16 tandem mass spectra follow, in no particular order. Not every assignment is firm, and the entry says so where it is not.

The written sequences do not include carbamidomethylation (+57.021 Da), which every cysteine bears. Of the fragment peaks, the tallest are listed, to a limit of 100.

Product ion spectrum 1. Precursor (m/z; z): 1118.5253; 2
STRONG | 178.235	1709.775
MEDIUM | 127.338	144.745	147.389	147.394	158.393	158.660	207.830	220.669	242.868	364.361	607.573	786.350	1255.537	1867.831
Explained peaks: 1255.537 = y14; 1709.775 = y19; 1867.831 = y21
Likeliest peptide: VPTAASPANTASSSSSNTGSAGGTR
Conf.: about even, 60%
Precursor neutral mass: 2235.036 Da

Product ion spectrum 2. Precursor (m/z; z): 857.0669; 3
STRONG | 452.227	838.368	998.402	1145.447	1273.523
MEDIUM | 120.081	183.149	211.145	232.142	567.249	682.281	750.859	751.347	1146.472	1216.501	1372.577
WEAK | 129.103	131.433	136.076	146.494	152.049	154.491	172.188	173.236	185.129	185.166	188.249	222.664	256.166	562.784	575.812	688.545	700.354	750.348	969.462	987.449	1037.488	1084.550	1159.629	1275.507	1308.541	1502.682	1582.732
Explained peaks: 120.081 = imm F; 136.076 = imm Y; 183.149 = internal-PL-CO; 211.145 = internal-PL; 232.142 = y2; 452.227 = y4; 567.249 = y5; 682.281 = y6; 838.368 = y8; 969.462 = b9-H2O; 987.449 = b9; 998.402 = y9; 1145.447 = y10; 1216.501 = y11; 1273.523 = y12; 1372.577 = y13; 1582.732 = y15
Likeliest peptide: VNEDSVEITPLVGAFCGVDDGYGR
Conf.: highly likely, 90%
Precursor error: -0.5 ppm
Bonds covered: 11 of 23
Precursor neutral mass: 2568.179 Da

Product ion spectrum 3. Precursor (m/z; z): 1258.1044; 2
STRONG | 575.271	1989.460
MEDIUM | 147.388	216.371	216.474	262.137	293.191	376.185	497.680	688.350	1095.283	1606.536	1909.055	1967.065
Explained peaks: 262.137 = y2; 575.271 = y5; 688.350 = y6
Likeliest peptide: GTQYGTPVM[Oxidation]NIASSYLQLPTDDK
Conf.: about even, 60%
Precursor neutral mass: 2514.194 Da

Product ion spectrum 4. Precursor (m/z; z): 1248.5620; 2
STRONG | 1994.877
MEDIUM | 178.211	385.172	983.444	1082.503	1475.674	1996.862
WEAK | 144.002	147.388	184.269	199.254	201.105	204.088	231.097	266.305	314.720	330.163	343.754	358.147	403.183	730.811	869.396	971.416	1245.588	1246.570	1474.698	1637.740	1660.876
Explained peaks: 231.097 = internal-TE; 358.147 = internal-PME; 385.172 = b4-H2O; 403.183 = b4; 869.396 = y7; 983.444 = y8; 1082.503 = y9; 1245.588 = y10; 1474.698 = y12; 1637.740 = y13; 1994.877 = y16
Likeliest peptide: ATTEVPMEYTQYVNSMQQYGR
Conf.: highly likely, 90%
Precursor error: -0.1 ppm
Bonds covered: 8 of 20
Protein match: Protein transport protein Sec24C isoform X1 (LOC113498362, A0A7E5W0N1)
Residues: 695-715
Precursor neutral mass: 2495.109 Da

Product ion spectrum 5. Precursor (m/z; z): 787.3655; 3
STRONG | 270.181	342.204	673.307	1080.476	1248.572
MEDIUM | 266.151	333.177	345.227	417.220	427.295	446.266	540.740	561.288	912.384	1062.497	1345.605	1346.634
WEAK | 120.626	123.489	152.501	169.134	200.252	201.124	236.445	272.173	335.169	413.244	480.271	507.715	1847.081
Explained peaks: 266.151 = internal-PPA; 270.181 = b3; 272.173 = y2; 417.220 = b4; 480.271 = y4; 540.740 = y10^2+; 673.307 = y13^2+; 912.384 = y8; 1080.476 = y10; 1248.572 = y12; 1345.605 = y13
Likeliest peptide: VLGM[Oxidation]PVEADSPPAPASDDDHAPR
Conf.: highly likely, 90%
Precursor error: -0.2 ppm
Bonds covered: 8 of 22
Protein match: G-protein-signaling modulator 2 (LOC113504072, A0A7E5WP89)
Residues: 373-395
Precursor neutral mass: 2359.075 Da

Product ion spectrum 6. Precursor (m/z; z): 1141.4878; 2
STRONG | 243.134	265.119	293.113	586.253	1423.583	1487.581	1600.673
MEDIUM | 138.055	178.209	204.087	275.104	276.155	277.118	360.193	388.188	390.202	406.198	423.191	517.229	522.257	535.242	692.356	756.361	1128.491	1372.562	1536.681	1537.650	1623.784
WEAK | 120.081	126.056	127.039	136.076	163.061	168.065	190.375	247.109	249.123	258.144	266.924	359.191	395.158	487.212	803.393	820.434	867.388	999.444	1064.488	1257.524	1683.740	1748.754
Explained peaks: 120.081 = imm F; 136.076 = imm Y; 243.134 = internal-LE; 249.123 = internal-EF-CO; 258.144 = y2-H2O; 265.119 = a2; 275.104 = b2-H2O; 276.155 = y2; 277.118 = internal-EF; 293.113 = b2; 359.191 = y3-CH4SO; 388.188 = b3-H2O; 390.202 = internal-LEF; 406.198 = b3; 423.191 = y3; 517.229 = b4-H2O; 522.257 = y4-CH4SO; 535.242 = b4; 586.253 = y4; 756.361 = y6; 867.388 = y7-NH3; 999.444 = y8; 1064.488 = y9-CH4SO; 1128.491 = y9; 1257.524 = y10; 1372.562 = y11; 1423.583 = y12-CH4SO; 1487.581 = y12; 1600.673 = y13; 1683.740 = y14-CH4SO
Likeliest peptide: EYLEFLDDEEDQGIYM[Oxidation]EK
Conf.: almost certain, 99%
Precursor error: -0.4 ppm
Bonds covered: 13 of 17
Precursor neutral mass: 2280.961 Da

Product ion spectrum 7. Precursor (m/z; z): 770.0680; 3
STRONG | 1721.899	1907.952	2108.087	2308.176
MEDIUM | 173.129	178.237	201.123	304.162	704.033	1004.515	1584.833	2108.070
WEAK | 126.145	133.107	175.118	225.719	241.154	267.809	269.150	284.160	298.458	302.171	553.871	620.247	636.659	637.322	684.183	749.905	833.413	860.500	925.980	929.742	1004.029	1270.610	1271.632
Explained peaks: 173.129 = a2; 175.118 = y1; 201.123 = b2; 284.160 = b3-H2O; 302.171 = b3; 304.162 = y2; 925.980 = y17^2+; 1004.029 = y19^2+; 1584.833 = y15; 1721.899 = y16; 1907.952 = y18; 2108.070 = y20; 2308.176 = prec
Likeliest peptide: TVTVGEHSALESLAAGRPVEER
Conf.: highly likely, 90%
Precursor error: +0.1 ppm
Bonds covered: 8 of 21
Protein match: Solute carrier family 12 member 9 (LOC113496262, A0A7E5VSC7)
Residues: 800-821
Precursor neutral mass: 2307.182 Da

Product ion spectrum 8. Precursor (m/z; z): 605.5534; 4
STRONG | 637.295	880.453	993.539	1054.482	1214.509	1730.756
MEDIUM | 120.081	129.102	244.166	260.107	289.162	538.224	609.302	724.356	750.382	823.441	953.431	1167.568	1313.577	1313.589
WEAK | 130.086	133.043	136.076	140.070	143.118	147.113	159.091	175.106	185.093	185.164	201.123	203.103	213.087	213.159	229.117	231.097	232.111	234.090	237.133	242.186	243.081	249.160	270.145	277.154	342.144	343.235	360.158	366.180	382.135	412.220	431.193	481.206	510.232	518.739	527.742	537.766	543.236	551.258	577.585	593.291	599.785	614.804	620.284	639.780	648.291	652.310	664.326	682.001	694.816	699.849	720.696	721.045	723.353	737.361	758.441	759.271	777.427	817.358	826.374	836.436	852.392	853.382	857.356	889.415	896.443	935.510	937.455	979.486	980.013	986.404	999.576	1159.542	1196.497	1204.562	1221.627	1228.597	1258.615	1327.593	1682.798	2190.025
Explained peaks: 129.102 = y1-H2O; 130.086 = y1-NH3; 133.043 = imm C(cam); 147.113 = y1; 232.111 = a2; 244.166 = y2; 260.107 = b2; 343.235 = y3; 366.180 = internal-EHV; 382.135 = internal-DEH; 412.220 = y7^2+; 481.206 = internal-VDEH; 543.236 = b11^2+; 599.785 = b12^2+; 648.291 = b13-H2O^2+; 720.696 = y21^3+; 724.356 = y6; 823.441 = y7; 880.453 = y8; 979.486 = y19^2+; 986.404 = b10; 993.539 = y9; 1221.627 = y11; 1313.577 = b13
Likeliest peptide: VCTTDGSHAGVLDIIGVDEHVPK
Conf.: almost certain, 99%
Precursor error: -0.2 ppm
Bonds covered: 13 of 22
Protein match: 60 kDa SS-A/Ro ribonucleoprotein homolog (LOC113494479, A0A7E5VK22)
Residues: 601-623
Precursor neutral mass: 2418.184 Da

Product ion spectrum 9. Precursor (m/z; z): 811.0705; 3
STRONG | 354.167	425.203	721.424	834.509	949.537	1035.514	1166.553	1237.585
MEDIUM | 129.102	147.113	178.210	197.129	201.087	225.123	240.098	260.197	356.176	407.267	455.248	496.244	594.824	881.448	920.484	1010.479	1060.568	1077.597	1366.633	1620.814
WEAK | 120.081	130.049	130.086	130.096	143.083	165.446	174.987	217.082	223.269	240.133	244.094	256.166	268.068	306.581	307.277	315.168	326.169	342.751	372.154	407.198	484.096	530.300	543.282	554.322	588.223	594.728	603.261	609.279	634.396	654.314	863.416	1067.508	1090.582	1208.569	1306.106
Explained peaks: 120.081 = imm F; 129.102 = y1-H2O; 130.086 = y1-NH3; 143.083 = internal-AA; 147.113 = y1; 197.129 = a2; 201.087 = internal-EA; 217.082 = internal-ES; 225.123 = b2; 244.094 = internal-QD; 260.197 = y2; 315.168 = internal-LSN; 326.169 = a3; 354.167 = b3; 372.154 = internal-QQD; 407.267 = y3; 425.203 = b4; 496.244 = b5; 530.300 = y9-H2O^2+; 594.824 = y10-NH3^2+; 634.396 = y5; 721.424 = y6; 834.509 = y7; 949.537 = y8; 1010.479 = b9; 1060.568 = y9-NH3; 1077.597 = y9
Likeliest peptide: [Gln->pyro-Glu]-QLEAAQKEESEQQDLSNLFLK
Conf.: almost certain, 99%
Precursor error: -0.7 ppm
Bonds covered: 13 of 20
Protein match: Uncharacterized protein LOC113498982 isoform X1 (LOC113498982, A0A7E5W497)
Residues: 752-772
Precursor neutral mass: 2430.190 Da

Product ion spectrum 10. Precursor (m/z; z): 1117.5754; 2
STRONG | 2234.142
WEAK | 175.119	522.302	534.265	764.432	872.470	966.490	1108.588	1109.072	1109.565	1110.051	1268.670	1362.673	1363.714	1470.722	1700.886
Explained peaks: 175.119 = y1; 522.302 = y4; 534.265 = b4; 764.432 = y6; 872.470 = b7; 966.490 = y8; 1108.588 = prec-H2O^2+; 1109.072 = prec-NH3^2+; 1109.565 = prec-NH3^2+ M+1; 1268.670 = b11; 1362.673 = y12; 1470.722 = b13; 1700.886 = y15; 2234.142 = prec
Likeliest peptide: RTFEPLQPIADSDIESFLR
Conf.: highly likely, 90%
Precursor error: -0.7 ppm
Bonds covered: 6 of 18
Precursor neutral mass: 2233.136 Da

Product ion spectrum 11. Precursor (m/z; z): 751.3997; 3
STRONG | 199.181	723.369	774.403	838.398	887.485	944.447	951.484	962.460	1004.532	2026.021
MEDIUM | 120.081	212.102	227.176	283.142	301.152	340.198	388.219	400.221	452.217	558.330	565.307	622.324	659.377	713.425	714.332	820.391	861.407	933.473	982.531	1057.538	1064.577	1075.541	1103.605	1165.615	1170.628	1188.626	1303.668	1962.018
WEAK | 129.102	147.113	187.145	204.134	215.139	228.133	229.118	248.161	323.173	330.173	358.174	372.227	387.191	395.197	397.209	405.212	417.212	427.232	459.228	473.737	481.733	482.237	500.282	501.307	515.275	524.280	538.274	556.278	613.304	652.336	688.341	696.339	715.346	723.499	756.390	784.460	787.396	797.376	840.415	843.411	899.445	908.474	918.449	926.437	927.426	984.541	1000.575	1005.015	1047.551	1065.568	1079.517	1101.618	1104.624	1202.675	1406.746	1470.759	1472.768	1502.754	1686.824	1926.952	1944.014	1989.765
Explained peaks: 120.081 = imm F; 129.102 = y1-H2O; 147.113 = y1; 187.145 = internal-TI-CO; 199.181 = a2; 212.102 = internal-PN; 215.139 = internal-TI; 227.176 = b2; 228.133 = internal-GIG; 229.118 = internal-ID; 248.161 = y2; 340.198 = internal-PNK; 387.191 = internal-IDTG; 388.219 = y4-CH4SO; 395.197 = y3; 427.232 = internal-PNKS; 452.217 = y4; 501.307 = y5-CH4SO; 524.280 = y10-NH3^2+; 565.307 = y5; 622.324 = y6; 659.377 = y7-CH4SO; 723.369 = y7; 774.403 = y8-CH4SO; 820.391 = y8-H2O; 838.398 = y8; 887.485 = y9-CH4SO; 899.445 = y17-NH3^2+; 933.473 = y9-H2O; 951.484 = y9; 1000.575 = y10-CH4SO; 1047.551 = y10-NH3; 1064.577 = y10; 1101.618 = y11-CH4SO; 1165.615 = y11; 1170.628 = b11-H2O; 1188.626 = b11; 1470.759 = y14; 1686.824 = y16; 1962.018 = y19-CH4SO; 2026.021 = y19
Likeliest peptide: IIPNKSEGTFTIIDTGIGM[Oxidation]TK
Conf.: almost certain, 99%
Precursor error: +0.1 ppm
Bonds covered: 14 of 20
Protein match: Heat shock protein 83 (LOC113496266, A0A7E5VSK5)
Residues: 75-95
Precursor neutral mass: 2251.177 Da

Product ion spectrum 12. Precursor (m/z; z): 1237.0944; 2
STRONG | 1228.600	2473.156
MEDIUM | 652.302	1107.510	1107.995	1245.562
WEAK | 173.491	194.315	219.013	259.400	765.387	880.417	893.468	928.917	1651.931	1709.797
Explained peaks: 652.302 = b6; 765.387 = b7; 880.417 = b8; 893.468 = y7; 928.917 = b16^2+; 1107.510 = b19^2+; 1228.600 = y10; 1245.562 = b11; 1709.797 = b15-H2O
Likeliest peptide: VATNEHLDHNNPHTFEIEDLK
Conf.: highly likely, 90%
Precursor error: +2.9 ppm
Bonds covered: 7 of 20
Precursor neutral mass: 2472.174 Da

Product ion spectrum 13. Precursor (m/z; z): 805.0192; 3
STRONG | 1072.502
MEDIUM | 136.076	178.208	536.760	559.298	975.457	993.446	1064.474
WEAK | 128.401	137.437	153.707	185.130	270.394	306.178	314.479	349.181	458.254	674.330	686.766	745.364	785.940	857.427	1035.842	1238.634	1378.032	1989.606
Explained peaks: 136.076 = imm Y; 458.254 = y3; 536.760 = y9^2+; 559.298 = y4; 674.330 = y5; 745.364 = y6; 975.457 = y8; 1072.502 = y9
Likeliest peptide: DTSCPSICVASYPTEADTPWR
Conf.: highly likely, 90%
Precursor error: -0.2 ppm
Bonds covered: 6 of 20
Protein match: Valine--tRNA ligase (LOC113491923, A0A7E5V9I1)
Residues: 858-878
Precursor neutral mass: 2412.036 Da

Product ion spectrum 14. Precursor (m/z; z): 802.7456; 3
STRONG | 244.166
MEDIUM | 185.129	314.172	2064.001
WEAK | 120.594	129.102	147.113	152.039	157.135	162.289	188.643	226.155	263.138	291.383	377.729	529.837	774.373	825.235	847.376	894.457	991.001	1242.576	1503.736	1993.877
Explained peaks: 129.102 = y1-H2O; 147.113 = y1; 157.135 = a2; 185.129 = b2; 226.155 = y2-H2O; 244.166 = y2; 314.172 = b3; 2064.001 = b18
Likeliest peptide: LAELEKEEDLRM[Oxidation]EGGLYAVPK
Conf.: highly likely, 90%
Precursor error: +0.1 ppm
Bonds covered: 5 of 20
Precursor neutral mass: 2405.215 Da

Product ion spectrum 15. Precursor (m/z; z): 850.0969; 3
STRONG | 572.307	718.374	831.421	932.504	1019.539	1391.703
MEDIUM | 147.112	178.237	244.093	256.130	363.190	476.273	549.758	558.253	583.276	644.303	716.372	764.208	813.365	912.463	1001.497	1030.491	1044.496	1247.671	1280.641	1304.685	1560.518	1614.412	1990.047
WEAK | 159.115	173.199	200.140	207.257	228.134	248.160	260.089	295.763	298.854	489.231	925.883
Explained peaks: 147.112 = y1; 200.140 = internal-NL-CO; 228.134 = internal-NL; 244.093 = internal-NE; 248.160 = y2; 256.130 = b3-H2O; 260.089 = internal-SGD; 363.190 = y3; 476.273 = y4; 718.374 = y6; 813.365 = b8-H2O; 932.504 = y8; 1019.539 = y9; 1044.496 = b10; 1304.685 = y12; 1391.703 = y13
Likeliest peptide: SSVNESNLVNLSGDLSTLNQLDTK
Conf.: highly likely, 90%
Precursor error: +1.0 ppm
Bonds covered: 10 of 23
Protein match: Protein male-specific lethal-1-like isoform X1 (LOC113495542, A0A7E5VP34)
Residues: 5-28
Precursor neutral mass: 2547.269 Da

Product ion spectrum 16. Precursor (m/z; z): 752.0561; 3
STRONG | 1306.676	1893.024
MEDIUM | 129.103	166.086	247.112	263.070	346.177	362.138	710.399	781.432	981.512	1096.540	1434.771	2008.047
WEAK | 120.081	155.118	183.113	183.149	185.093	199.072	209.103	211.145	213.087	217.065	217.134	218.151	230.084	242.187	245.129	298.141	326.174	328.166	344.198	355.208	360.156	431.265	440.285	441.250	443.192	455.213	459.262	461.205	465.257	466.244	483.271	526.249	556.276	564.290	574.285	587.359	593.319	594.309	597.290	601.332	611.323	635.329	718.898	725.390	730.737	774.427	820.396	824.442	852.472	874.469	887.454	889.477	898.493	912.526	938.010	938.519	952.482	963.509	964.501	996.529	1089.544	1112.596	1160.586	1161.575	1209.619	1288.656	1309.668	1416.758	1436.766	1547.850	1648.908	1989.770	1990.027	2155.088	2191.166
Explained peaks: 120.081 = imm F; 129.103 = y1-H2O; 183.113 = b2-CH4SO; 183.149 = internal-PL-CO; 185.093 = internal-DP-CO; 209.103 = internal-HA; 211.145 = internal-PL; 213.087 = internal-DP; 217.134 = internal-PF-CO; 218.151 = y2; 242.187 = internal-IK; 245.129 = internal-PF; 247.112 = b2; 263.070 = internal-M[Oxidation]D; 298.141 = b3-CH4SO; 326.174 = internal-PLD; 328.166 = internal-PFT-H2O; 346.177 = internal-PFT; 355.208 = y3; 360.156 = internal-DPF; 362.138 = b3; 440.285 = internal-TIKP; 455.213 = internal-PLDE; 459.262 = internal-PFTI; 461.205 = internal-DPFT; 465.257 = y4-H2O; 466.244 = y4-NH3; 483.271 = y4; 526.249 = internal-PLDEA; 587.359 = internal-PFTIK; 594.309 = y5-NH3; 597.290 = internal-PLDEAA; 611.323 = y5; 710.399 = y6; 774.427 = y14^2+; 781.432 = y7; 820.396 = b7; 852.472 = y8; 889.477 = y16-H2O^2+; 898.493 = y16^2+; 938.010 = y17-H2O^2+; 938.519 = y17-NH3^2+; 963.509 = y9-H2O; 964.501 = y9-NH3; 981.512 = y9; 1096.540 = y10; 1209.619 = y11; 1288.656 = y12-H2O; 1306.676 = y12; 1416.758 = y13-H2O; 1434.771 = y13; 1547.850 = y14; 1648.908 = y15; 1893.024 = y17; 1990.027 = y18-H2O; 2008.047 = y18; 2155.088 = y19
Likeliest peptide: VM[Oxidation]DPFTIKPLDEAAVQQHAK
Conf.: almost certain, 99%
Precursor error: +0.1 ppm
Bonds covered: 18 of 19
Protein match: transketolase (LOC113499721, A0A7E5W6G7)
Residues: 531-550
Precursor neutral mass: 2253.146 Da

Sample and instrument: The study covers Spodoptera frugiperda and Trichoplusia ni. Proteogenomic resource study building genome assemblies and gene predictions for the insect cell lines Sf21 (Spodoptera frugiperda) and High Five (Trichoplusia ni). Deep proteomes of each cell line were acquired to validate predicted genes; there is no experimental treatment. Proteins were cut into peptides with trypsin. Fragment peaks have been charge-reduced to 1+ wherever their charge could be determined.